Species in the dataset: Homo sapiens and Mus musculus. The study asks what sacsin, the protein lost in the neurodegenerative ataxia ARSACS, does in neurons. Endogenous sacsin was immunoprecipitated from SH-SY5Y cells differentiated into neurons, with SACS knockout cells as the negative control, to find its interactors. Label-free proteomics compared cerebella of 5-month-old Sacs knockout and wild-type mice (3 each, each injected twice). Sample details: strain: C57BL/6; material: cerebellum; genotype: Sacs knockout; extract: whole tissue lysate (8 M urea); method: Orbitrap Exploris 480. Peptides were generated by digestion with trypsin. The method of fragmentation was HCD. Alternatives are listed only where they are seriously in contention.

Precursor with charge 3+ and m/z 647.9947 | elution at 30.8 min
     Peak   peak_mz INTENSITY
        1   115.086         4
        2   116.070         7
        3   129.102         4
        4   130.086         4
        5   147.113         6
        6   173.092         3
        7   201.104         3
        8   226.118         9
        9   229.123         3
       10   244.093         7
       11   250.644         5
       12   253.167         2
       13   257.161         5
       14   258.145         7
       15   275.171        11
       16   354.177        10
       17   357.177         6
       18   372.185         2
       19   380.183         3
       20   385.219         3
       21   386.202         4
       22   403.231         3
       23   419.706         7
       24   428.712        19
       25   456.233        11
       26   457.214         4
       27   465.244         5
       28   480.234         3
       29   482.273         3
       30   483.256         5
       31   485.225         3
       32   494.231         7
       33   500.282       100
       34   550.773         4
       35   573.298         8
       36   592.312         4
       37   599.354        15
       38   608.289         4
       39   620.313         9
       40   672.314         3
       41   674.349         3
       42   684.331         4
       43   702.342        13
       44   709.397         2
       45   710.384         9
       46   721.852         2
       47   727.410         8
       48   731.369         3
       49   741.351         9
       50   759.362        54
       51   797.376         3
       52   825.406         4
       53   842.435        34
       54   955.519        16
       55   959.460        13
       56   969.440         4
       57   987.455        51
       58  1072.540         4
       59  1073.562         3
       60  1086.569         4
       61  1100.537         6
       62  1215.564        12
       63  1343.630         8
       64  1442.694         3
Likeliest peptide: LRSSEEGPMLDQVPQQK (0.99)
Mods: none; Explained intensity: 90%; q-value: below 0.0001; Neutral mass: 1940.962 Da; Order taken from the database: L1-E5
Ion assignments:
* 129.102 = y1-H2O
* 130.086 = y1-NH3
* 147.113 = y1
* 226.118 = internal PQ
* 244.093 = internal DQ
* 250.644 = y4^2
* 253.167 = b2-NH3
* 257.161 = y2-H2O
* 258.145 = y2-NH3
* 275.171 = y2
* 354.177 = internal PQQ
* 357.177 = internal LDQ
* 380.183 = b7^2
* 385.219 = y3-H2O
* 386.202 = y3-NH3
* 403.231 = y3
* 419.706 = b8-H2O^2
* 428.712 = b8^2
* 457.214 = internal PMLD
* 482.273 = y4-H2O
* 483.256 = y4-NH3
* 485.225 = b9-H2O^2
* 494.231 = b9^2
* 500.282 = y4
* 550.773 = b10^2
* 573.298 = b5
* 592.312 = y10^2
* 599.354 = y5
* 608.289 = b11^2
* 672.314 = b12^2
* 674.349 = a6
* 684.331 = b6-H2O
* 702.342 = b6
* 710.384 = y6-NH3
* 721.852 = b13^2
* 727.410 = y6
* 731.369 = a7
* 741.351 = b7-H2O
* 759.362 = b7
* 825.406 = y7-NH3
* 842.435 = y7
* 955.519 = y8
* 959.460 = a9
* 969.440 = b9-H2O
* 987.455 = b9
* 1072.540 = a10
* 1086.569 = y9
* 1100.537 = b10
* 1215.564 = b11
* 1343.630 = b12
* 1442.694 = b13